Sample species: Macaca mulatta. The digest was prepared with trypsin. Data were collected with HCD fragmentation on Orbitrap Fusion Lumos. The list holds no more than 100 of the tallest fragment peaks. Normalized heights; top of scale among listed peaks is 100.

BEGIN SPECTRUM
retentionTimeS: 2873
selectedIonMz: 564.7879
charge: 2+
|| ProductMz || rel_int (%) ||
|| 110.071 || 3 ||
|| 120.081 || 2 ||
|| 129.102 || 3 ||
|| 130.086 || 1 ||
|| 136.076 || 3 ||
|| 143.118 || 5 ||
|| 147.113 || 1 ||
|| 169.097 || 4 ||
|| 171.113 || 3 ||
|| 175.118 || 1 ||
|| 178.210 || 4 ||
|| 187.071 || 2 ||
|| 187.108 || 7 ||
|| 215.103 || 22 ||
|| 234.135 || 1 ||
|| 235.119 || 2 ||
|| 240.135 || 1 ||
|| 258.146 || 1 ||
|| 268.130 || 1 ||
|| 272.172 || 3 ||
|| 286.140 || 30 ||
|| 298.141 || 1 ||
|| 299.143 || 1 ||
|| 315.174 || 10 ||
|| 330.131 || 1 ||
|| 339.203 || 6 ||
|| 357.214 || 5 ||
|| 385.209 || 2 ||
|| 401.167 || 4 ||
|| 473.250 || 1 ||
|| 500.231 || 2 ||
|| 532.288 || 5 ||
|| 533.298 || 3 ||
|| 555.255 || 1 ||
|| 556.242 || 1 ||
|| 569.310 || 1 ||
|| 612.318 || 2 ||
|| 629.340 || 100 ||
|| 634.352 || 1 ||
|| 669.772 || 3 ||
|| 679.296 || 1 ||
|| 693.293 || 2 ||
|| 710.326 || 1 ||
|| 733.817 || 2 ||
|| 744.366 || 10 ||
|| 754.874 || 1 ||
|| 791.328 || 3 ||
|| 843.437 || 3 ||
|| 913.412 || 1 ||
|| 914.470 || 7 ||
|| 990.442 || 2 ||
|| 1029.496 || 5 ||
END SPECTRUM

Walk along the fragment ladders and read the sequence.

A precursor at m/z 564.7879 with charge 2+ means a neutral mass of 1127.561 Da.

y series, C-terminal residue first, counted from water plus a proton (19.018):
y1 175.118: +156.100 = R
y2 272.172: +97.054 = P
y4 532.288: +260.116 = maybe L/I + M(+15.99), or P + Y; order not shown
y5 629.340: +97.052 = P
y6 744.366: +115.026 = D
y7 843.437: +99.071 = V
y8 914.470: +71.033 = A
y9 1029.496: +115.026 = D
MH+ minus the last y ion: 99.07 = V

b series read N-terminus first; origin at a proton (1.007):
b2 215.103: +214.096 = maybe D + V; order not shown
b3 286.140: +71.037 = A
b4 385.209: +99.069 = V
b5 500.231: +115.022 = D

Reading, N- to C-terminus: VDAVDP(260.116 Da)PR (unresolved stretches are given as masses).

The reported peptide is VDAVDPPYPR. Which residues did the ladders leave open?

- PY: calculated 260.116, observed 260.116
The whole peptide comes to 1127.561 Da, against 1127.561 measured.

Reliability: 99%
Peak identities:
  629.340 y(5)
  286.140 b(3)
  215.103 b(2)
  315.174 y(5)++
  744.366 y(6)
  187.108 a(2)
  914.470 y(8)
  532.288 y(4)
  1029.496 y(9)
  357.214 a(4)
  143.118 internal AV-CO
  401.167 internal DAVD
  136.076 immonium Y
  843.437 y(7)
  272.172 y(2)
  171.113 internal AV
  500.231 b(5)
  385.209 b(4)
  612.318 y(5)-NH3
  187.071 internal DA
  175.118 y(1)
  258.146 a(3)
  268.130 b(3)-H2O